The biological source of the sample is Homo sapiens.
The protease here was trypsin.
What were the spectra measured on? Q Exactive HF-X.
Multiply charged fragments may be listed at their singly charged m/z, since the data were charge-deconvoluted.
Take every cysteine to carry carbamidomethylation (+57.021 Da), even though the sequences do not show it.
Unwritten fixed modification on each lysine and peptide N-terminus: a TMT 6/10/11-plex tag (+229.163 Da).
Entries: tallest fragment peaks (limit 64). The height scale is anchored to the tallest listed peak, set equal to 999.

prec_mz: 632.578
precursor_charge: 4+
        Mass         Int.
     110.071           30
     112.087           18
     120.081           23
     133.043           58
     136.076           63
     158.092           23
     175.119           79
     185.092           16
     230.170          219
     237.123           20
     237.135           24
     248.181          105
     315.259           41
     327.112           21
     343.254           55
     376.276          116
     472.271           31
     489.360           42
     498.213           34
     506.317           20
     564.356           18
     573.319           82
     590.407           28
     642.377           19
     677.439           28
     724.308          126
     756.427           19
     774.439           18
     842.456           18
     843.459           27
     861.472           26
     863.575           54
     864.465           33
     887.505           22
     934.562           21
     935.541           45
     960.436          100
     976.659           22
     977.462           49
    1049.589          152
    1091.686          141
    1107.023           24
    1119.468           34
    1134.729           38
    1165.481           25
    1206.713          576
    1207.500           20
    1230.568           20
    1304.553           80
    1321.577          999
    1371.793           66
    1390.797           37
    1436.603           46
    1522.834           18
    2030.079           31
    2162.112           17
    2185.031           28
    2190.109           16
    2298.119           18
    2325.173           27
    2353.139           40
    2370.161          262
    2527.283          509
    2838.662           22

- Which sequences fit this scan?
  IYKLDDPSCPRPECYR
Certainty: very strong

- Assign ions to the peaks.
  y1 = 175.12; y3 = 498.21; y5 = 724.31; y7 = 977.46; y10 = 1321.58; y11 = 1436.60; y15 = 2185.03; b1 = 343.25; b2 = 506.32; b3 = 863.58; b4 = 976.66; b5 = 1091.69; b6 = 1206.71; b8 = 1390.80; b13 = 2030.08; b14 = 2190.11; y1-NH3 = 158.09; y7-NH3 = 960.44; y9-NH3 = 1207.50; y10-NH3 = 1304.55; a1 = 315.26; a14 = 2162.11; precursor = 2527.28; int. PS = 185.09; imm R-NH3 = 112.09; imm C(cam) = 133.04; imm Y = 136.08; intact tag = 230.17

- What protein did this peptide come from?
  Eukaryotic translation initiation factor 2 subunit 3 (EIF2S3, P41091), residues 88 to 103.

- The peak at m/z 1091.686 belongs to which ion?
  The signal at m/z 1091.686 is annotated b5: the first 5 residues (IYKLD), charge 1+.

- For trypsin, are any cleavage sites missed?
  1; cleavage was missed after K3.

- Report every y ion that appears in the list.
  y1, y3, y5, y7, y10, y11 and y15.